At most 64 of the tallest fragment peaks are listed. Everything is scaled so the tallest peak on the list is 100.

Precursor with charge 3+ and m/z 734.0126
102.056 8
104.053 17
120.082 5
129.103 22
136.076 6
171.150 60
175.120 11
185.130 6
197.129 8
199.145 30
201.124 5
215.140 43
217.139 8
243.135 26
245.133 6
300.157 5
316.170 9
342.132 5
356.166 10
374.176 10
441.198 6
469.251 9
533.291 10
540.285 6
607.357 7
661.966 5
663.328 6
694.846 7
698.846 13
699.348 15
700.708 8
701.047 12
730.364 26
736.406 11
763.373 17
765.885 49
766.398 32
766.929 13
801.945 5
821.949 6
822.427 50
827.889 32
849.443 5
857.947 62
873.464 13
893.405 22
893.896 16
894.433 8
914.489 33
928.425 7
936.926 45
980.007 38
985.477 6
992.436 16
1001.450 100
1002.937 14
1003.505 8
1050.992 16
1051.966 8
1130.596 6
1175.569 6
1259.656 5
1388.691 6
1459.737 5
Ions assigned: 175.120 -> y1, 533.291 -> y8 2+, 663.328 -> y10 2+, 698.846 -> y11 2+, 763.373 -> y12 2+, 827.889 -> y13 2+, 893.405 -> y14 2+, 936.926 -> y15 2+, 1001.450 -> y16 2+, 1050.992 -> y17 2+, 199.145 -> b2, 992.436 -> y16-H2O 2+, 171.150 -> a2, 102.056 -> immonium E, 104.053 -> immonium M, 136.076 -> immonium Y, 699.348 -> y11 2+ 13C
Potential peptides:
1. VVESMEEAMEHIYRYGTR | firm
PTMs: none; Error: +3.2 ppm; Intensity explained: 39%; Bond coverage: 10 of 17; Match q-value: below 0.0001; Protein match: Gamma-glutamyl phosphate reductase (proA, A0A1M6FHS5); Order not shown by the fragments: M9-E10, H11-T17

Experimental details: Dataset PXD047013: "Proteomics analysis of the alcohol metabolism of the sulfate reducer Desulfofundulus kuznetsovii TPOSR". Origin (species): Desulfofundulus sp. TPOSR. Experimental condition: strain: TPOSR (DSM 110707); genome: GCF_011393055.1; material: cells; treatment: lactate (20 mM) as electron donor; time: mid-exponential phase. Proteins were digested with trypsin. Fragmentation: HCD; instrument: Orbitrap Exploris 480.